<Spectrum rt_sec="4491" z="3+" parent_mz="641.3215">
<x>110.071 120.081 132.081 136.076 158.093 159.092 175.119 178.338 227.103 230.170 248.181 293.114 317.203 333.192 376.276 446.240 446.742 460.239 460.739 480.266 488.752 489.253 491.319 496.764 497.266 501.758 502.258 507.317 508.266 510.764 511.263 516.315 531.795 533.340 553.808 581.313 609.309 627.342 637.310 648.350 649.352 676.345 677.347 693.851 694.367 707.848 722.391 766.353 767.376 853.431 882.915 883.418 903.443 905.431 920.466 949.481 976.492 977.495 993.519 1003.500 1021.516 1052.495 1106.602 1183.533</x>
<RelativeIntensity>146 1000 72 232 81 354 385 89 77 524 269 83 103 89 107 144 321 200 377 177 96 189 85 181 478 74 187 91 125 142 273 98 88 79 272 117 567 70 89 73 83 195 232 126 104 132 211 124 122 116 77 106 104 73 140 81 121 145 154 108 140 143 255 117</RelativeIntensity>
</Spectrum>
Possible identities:
- [TMT6plex]-SYEIMFREEFWR [0.99]
Modifications: a TMT 6/10/11-plex tag on the N-terminus
Precursor mass error: +1.6 ppm
Bonds covered: 9 of 11
Organism: Homo sapiens
Measured neutral mass: 1920.943 Da
Marked peaks:
120.081,imm(F)
136.076,imm(Y)
158.093,y1-NH3+
159.092,imm(W)
175.119,y1+
230.170,whole tag
317.203,b1+
480.266,b2+
508.266,y3+
581.313,a3+
609.309,b3+
637.310,y4+
707.848,b9++
722.391,b4+
766.353,y5+
853.431,b5+
905.431,y6-NH3+
1052.495,y7-NH3+
1183.533,y8-NH3+

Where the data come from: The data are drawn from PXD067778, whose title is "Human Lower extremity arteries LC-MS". The sample material stems from Homo sapiens. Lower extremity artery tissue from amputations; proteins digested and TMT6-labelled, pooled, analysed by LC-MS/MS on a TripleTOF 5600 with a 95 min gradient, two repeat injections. Experimental condition: material: lower extremity artery. The digestion used trypsin. Instrument: TripleTOF 5600; fragmentation: HCD.